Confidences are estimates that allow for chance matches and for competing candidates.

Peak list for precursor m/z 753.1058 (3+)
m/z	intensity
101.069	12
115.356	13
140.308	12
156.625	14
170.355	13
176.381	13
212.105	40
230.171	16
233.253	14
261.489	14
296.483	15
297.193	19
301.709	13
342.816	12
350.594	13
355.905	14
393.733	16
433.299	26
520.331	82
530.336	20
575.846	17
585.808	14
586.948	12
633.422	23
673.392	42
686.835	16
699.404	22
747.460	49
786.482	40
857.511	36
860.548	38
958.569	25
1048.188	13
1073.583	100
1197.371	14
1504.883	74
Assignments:
  433.299 y2+
  520.331 y3+
  633.422 y4+
  747.460 y5+
  860.548 y6+
  673.392 b4+
  786.482 b5+
  857.511 b6+
  958.569 b7+
  1073.583 b8+
  212.105 internal-PN
  230.171 intact tag
Shortlist:
#1 (+229.16)-C(+71.04)VVALATDPNILNLSGK(+229.16) (near certain, 99%)
Formula: C94[13C]8H175N23[15N]2O29S; Calculated mass: 2256.2917 Da; Precursor mass error: +1.7 ppm; Share of listed intensity explained: 56%; Bonds covered: 10 of 16; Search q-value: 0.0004; Source protein: Dehydrogenase/reductase SDR family member 1 (Dhrs1, Q99L04); Protein positions: 235-251; Species: Mus musculus

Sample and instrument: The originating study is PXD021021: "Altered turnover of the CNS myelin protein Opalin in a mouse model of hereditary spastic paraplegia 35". Taxon: Mus musculus. Sample details: material: brain myelin; mixed conditions: wild type and FA2H knockout at 6, 13 and 17 months. Digestion protease: trypsin. These spectra were measured on LTQ Orbitrap Velos. Note that fragments of known charge are reported as if singly charged.